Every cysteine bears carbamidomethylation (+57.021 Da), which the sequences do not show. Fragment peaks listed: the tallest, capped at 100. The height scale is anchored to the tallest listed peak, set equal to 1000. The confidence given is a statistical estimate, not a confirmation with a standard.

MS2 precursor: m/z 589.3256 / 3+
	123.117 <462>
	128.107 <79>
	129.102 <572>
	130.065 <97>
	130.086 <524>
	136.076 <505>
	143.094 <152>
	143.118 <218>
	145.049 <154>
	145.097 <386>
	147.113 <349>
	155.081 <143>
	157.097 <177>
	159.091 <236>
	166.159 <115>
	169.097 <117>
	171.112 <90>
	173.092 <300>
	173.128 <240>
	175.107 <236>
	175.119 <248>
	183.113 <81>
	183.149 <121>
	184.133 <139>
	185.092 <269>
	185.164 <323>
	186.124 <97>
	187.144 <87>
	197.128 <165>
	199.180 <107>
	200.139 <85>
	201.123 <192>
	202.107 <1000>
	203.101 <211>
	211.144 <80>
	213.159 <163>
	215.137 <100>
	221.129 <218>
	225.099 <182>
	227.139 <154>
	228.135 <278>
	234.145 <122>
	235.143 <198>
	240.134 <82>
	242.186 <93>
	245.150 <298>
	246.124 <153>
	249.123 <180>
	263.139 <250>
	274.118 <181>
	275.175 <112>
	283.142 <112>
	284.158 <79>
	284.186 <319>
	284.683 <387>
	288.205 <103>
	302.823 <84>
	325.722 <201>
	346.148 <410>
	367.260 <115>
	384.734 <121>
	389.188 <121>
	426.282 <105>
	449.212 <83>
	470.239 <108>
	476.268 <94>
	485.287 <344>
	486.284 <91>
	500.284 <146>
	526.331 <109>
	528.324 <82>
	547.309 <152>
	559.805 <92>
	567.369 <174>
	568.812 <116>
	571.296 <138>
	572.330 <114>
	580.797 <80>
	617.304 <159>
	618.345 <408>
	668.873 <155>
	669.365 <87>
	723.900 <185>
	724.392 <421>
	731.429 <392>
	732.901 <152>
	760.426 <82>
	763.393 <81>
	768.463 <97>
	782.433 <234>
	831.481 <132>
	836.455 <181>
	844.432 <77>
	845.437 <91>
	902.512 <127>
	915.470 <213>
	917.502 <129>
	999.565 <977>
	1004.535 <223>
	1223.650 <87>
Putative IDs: {"TTVQLSHPAAMELVLR": "99%"}
Modified residues: none
Calculated monoisotopic mass: 1764.9556 Da
Precursor mass error: -0.4 ppm
Explained peaks:
| m/z | ion |
|---|---|
| 999.565 | y9 |
| 724.392 | y13-NH3^2 |
| 185.092 | b2-H2O |
| 175.119 | y1 |
| 175.107 | a2 |
| 782.433 | y14^2 |
| 203.101 | b2 |
| 723.900 | y13-H2O^2 |
| 668.873 | y12^2 |
| 732.901 | y13^2 |
| 500.284 | y9^2 |
| 831.481 | y7 |
| 902.512 | y8 |
| 568.812 | y10^2 |
| 288.205 | y2 |
| 559.805 | y10-H2O^2 |
| 1223.650 | y11 |
| 760.426 | y6 |
| 240.134 | int. PAA |
| 284.158 | b3-H2O |
Probably co-isolated: TASWLAAELSK [z=2] - y1 147.113, b2 173.092, y2 234.145, y4 476.268, y5 547.309, y6 618.345, y7 731.429, y8 917.502, y9 1004.535

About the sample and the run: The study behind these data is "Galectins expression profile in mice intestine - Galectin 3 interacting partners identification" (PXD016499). The sample comes from Mus musculus. Sample conditions: strain: C57BL/6; material: jejunum enterocytes. The digesting enzyme was trypsin. How were the ions fragmented? By HCD.